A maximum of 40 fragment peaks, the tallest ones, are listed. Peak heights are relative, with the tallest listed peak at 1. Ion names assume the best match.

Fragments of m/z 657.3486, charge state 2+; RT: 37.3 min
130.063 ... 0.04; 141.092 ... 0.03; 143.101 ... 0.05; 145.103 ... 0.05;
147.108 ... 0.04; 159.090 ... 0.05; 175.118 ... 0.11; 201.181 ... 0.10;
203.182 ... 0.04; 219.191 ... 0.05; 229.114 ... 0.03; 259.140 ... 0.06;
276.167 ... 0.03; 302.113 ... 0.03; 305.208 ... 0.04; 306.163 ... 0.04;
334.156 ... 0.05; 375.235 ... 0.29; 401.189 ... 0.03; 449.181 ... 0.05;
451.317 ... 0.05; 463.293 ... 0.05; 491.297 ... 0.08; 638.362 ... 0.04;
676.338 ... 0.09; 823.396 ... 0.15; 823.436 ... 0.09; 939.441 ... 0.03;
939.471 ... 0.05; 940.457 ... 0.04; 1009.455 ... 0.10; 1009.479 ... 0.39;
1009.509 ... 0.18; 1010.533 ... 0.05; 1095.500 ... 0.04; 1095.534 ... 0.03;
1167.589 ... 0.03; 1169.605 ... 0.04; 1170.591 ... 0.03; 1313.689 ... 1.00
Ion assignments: 175.12 -> y1 | 276.17 -> y2 | 375.24 -> y3 | 676.34 -> y5 | 823.40 -> y6 | 491.30 -> b1 | 638.36 -> b2 | 939.47 -> b4 | 259.14 -> y2-NH3 | 463.29 -> a1 | 1313.69 -> parent | 449.18 -> internal FWD | 159.09 -> immonium W
Candidate: (+304.21)-WFWDVTR [very strong, 99%]
Chemical formula: C57[13C]7H88N15[15N]O14; Calculated mass: 1312.6871 Da; Precursor mass error: -3.4 ppm; Bond coverage: 5 of 6; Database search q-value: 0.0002; Observed mass: 1312.683 Da

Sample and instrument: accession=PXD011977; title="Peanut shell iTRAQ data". This sample is of Arachis hypogaea origin. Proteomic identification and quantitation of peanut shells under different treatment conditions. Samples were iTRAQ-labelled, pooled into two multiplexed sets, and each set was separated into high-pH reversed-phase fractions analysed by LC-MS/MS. Sample details: run type: fraction series; material: shell; extract: high-pH reversed-phase peptide fraction; itraq channels: mixed treatment conditions. Proteins were subjected to digestion with trypsin. Instrument = TripleTOF 5600.